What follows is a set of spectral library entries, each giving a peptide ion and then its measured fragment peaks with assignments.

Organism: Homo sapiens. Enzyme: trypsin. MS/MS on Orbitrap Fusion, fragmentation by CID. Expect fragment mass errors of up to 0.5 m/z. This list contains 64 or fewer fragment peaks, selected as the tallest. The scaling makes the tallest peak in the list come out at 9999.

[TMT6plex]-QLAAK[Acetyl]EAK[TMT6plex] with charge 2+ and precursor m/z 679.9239
230.3 ... 2219; 330.3 ... 2232 a1+; 358.2 ... 8495 b1+; 376.4 ... 4179 y1+; 443.2 ... 1424 a2+
447.3 ... 9438 y2+; 455.0 ... 752; 457.1 ... 2037; 470.4 ... 984; 471.3 ... 8246 b2+
505.2 ... 1305; 514.3 ... 1498; 542.4 ... 7597 b3+; 544.8 ... 1100; 558.3 ... 1053 y3-H2O+
561.4 ... 928; 570.9 ... 978; 572.0 ... 919; 576.4 ... 6679 y3+; 601.5 ... 2126
602.3 ... 901; 606.2 ... 1028; 613.3 ... 4751 b4+; 614.2 ... 754 b4+ isotope; 630.6 ... 3950
631.5 ... 1054; 636.7 ... 742; 637.4 ... 973; 646.9 ... 1473; 648.1 ... 1254
650.0 ... 801; 651.2 ... 1000; 652.4 ... 862; 656.7 ... 748; 657.6 ... 1528
658.4 ... 910; 659.1 ... 995; 662.1 ... 3637; 663.2 ... 1649; 664.1 ... 1225
668.1 ... 1003; 670.8 ... 3779 p-H2O++; 671.6 ... 4028; 746.4 ... 5546 y4+; 783.5 ... 5317 b5+
814.0 ... 1069; 816.1 ... 1326; 816.8 ... 1759; 817.5 ... 8564 y5+; 819.8 ... 2578
820.6 ... 2116; 888.6 ... 8461 y6+; 889.6 ... 929 y6+ isotope; 895.6 ... 956 b6-NH3+; 912.5 ... 7514 b6+
983.6 ... 3313 b7+; 1001.6 ... 9999 y7+; 1002.8 ... 876 y7+ isotope; 1129.8 ... 3010; 1200.8 ... 2903
1201.9 ... 6044; 1202.8 ... 3186; 1203.9 ... 3606; 1204.9 ... 1335
Confidence: 0.99

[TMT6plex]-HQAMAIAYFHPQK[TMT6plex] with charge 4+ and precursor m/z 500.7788
230.3 ... 418; 248.4 ... 883 b2++; 283.7 ... 1410 b3++; 333.0 ... 423; 334.1 ... 479
346.7 ... 948; 349.3 ... 1055 b4++; 367.3 ... 461 b1+; 376.5 ... 964; 384.9 ... 1504 b5++
392.8 ... 462; 405.2 ... 782; 406.5 ... 735; 418.0 ... 422; 427.0 ... 583
438.1 ... 455; 440.0 ... 601; 441.5 ... 803 b6++; 443.8 ... 521; 451.5 ... 627
456.3 ... 494; 463.5 ... 808; 465.0 ... 470; 467.6 ... 386; 471.4 ... 421
474.4 ... 548; 475.6 ... 449; 477.2 ... 1049 b2-H2O+ or b7++; 479.0 ... 1998 y10+++; 480.1 ... 846
480.8 ... 828; 481.5 ... 399; 483.0 ... 1738; 484.9 ... 9999; 486.6 ... 848
488.2 ... 931; 489.0 ... 540; 489.6 ... 594; 490.4 ... 971; 491.8 ... 3447
494.6 ... 1257; 516.0 ... 1355; 524.8 ... 929 y6++; 542.3 ... 788; 560.4 ... 2318 y7++
566.4 ... 635 b3+; 576.4 ... 374; 585.5 ... 1200; 590.2 ... 397; 591.2 ... 492
599.9 ... 657; 601.3 ... 468 y3+; 609.2 ... 508; 617.0 ... 1733 y8++; 623.1 ... 651
625.4 ... 415; 652.6 ... 2397 y9++; 655.0 ... 644; 691.3 ... 581; 692.3 ... 572
694.4 ... 733; 695.4 ... 646; 696.5 ... 412; 718.0 ... 1442 y10++
Confidence: 0.98

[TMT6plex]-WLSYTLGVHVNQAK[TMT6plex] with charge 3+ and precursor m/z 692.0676
230.3 ... 1997; 343.4 ... 3166; 372.4 ... 1848; 376.4 ... 6786 y1+; 433.1 ... 2380
447.3 ... 4353 y2+; 456.4 ... 4362; 463.5 ... 5356 y6++; 507.5 ... 3195; 526.1 ... 2120 b7++
529.5 ... 1649 b2+; 532.3 ... 1892; 556.9 ... 4440; 567.4 ... 4052; 575.3 ... 2719 y3+ or b8++
585.4 ... 6576; 603.3 ... 1687; 620.5 ... 1896; 629.9 ... 2624; 630.6 ... 1943
635.0 ... 2241 b9-H2O++; 636.7 ... 3230; 643.1 ... 1629; 643.9 ... 9999 b9++; 644.5 ... 6952
659.2 ... 3984; 660.5 ... 3401; 665.5 ... 2546; 667.2 ... 7157; 671.0 ... 3379
671.7 ... 2671; 672.4 ... 6235; 674.3 ... 6801; 675.5 ... 3537; 676.6 ... 2666
677.5 ... 5078; 679.9 ... 2651; 680.7 ... 6352; 682.2 ... 2531; 683.2 ... 1827
684.0 ... 3300; 686.4 ... 2044 p-H2O+++; 743.5 ... 5361; 744.5 ... 1774; 747.6 ... 2328
750.8 ... 5327 b11++; 788.5 ... 6528 y5+; 789.5 ... 2239 y5+ isotope; 814.3 ... 2434; 815.1 ... 2824
821.9 ... 2104; 841.6 ... 2485; 850.0 ... 1721 b13++; 850.7 ... 1997; 928.6 ... 6918
959.1 ... 1783; 960.0 ... 1936; 961.1 ... 2446; 963.6 ... 2215; 993.7 ... 1631 b6+
1041.7 ... 1791; 1050.6 ... 2727 b7+; 1149.8 ... 5497 b8+; 1150.8 ... 3276 b8+ isotope
Confidence: 0.99